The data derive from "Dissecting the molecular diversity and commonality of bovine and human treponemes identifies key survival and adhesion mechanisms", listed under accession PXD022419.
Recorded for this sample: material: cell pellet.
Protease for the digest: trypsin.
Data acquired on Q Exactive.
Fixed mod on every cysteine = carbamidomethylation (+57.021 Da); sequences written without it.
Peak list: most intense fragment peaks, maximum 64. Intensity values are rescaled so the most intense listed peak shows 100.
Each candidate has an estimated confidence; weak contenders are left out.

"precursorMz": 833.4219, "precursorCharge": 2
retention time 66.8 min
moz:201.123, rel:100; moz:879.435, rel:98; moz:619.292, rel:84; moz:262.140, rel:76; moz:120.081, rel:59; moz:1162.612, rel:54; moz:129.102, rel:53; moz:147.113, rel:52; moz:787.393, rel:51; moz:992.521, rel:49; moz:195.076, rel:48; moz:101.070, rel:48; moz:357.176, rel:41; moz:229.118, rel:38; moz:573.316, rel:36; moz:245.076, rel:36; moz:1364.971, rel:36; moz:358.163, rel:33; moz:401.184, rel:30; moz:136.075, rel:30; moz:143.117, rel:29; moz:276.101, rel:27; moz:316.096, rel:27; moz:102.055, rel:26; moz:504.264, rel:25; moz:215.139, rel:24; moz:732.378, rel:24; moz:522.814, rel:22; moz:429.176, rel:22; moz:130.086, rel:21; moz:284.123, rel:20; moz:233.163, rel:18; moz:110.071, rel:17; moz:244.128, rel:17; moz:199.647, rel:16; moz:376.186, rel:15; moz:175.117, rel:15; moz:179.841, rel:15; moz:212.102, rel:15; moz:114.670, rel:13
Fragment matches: [(147.113, "y1"), (262.140, "y2"), (504.264, "y4"), (619.292, "y5"), (732.378, "y6"), (879.435, "y7"), (992.521, "y8"), (1162.612, "y10"), (229.118, "b2"), (357.176, "b3"), (787.393, "b7"), (129.102, "y1-H2O"), (130.086, "y1-NH3"), (244.128, "y2-H2O"), (573.316, "y10-NH3 2+"), (201.123, "a2"), (245.076, "internal-DE"), (276.101, "internal-QM(ox)"), (376.186, "internal-FID"), (101.070, "immonium Q"), (102.055, "immonium E"), (120.081, "immonium F")]
Proposed peptide: VEQM(ox)GIIFIDEIDK (confidence 0.99)
Modified residues: oxidation on M4
Mass error: -2.3 ppm
Explained intensity: 71%
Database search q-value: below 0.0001
Source protein: ATP-dependent protease ATPase subunit HslU (hslU, A0AA87NNZ1)
Position in protein: 289-302
Precursor neutral mass: 1664.829 Da
Order not shown by the fragments: V1-E2, G5-I6, E11-I12